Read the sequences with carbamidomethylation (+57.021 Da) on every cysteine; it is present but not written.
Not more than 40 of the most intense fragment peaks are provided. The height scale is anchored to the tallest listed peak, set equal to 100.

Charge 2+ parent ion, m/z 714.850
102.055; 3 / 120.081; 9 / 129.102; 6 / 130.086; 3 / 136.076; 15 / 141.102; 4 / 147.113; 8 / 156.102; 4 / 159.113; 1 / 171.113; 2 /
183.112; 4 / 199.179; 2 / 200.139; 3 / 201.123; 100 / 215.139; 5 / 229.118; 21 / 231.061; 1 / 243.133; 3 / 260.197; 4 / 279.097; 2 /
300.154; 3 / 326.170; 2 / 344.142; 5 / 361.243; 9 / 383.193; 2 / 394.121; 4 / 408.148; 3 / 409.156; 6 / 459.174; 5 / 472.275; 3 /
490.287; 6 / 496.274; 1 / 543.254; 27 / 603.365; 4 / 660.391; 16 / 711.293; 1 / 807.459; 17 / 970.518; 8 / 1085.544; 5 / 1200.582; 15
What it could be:
- DIDS(+27.99)YFGLETLK - probable
Mods: formylation on S4
Molecular formula: C65H97N13O23
Calculated mass: 1427.6820 Da
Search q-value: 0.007
Stretches of unproven order: D1-I2
Fragment annotation: 102.055 = Imm-E, 120.081 = Imm-F, 129.102 = y1-H2O, 130.086 = y1-NH3, 136.076 = Imm-Y, 147.113 = y1, 171.113 = int. GL, 201.123 = a2, 215.139 = int. TL, 229.118 = b2, 231.061 = int. DS(+27.99), 243.133 = int. LE, 260.197 = y2, 279.097 = int. S(+27.99)Y, 300.154 = int. GLE, 344.142 = b3, 361.243 = y3, 394.121 = int. DS(+27.99)Y, 459.174 = b4, 472.275 = y4-H2O, 490.287 = y4, 603.365 = y5, 660.391 = y6, 807.459 = y7, 970.518 = y8, 1085.544 = y9, 1200.582 = y10

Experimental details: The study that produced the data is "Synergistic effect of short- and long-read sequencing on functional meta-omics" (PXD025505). Recorded for this sample: organism: human gut metagenome; material: feces; clinical group: healthy; extract: protein fraction from sequential DNA/RNA/protein extraction, in-gel tryptic digest. Cleaved with trypsin. Acquired on Q Exactive HF.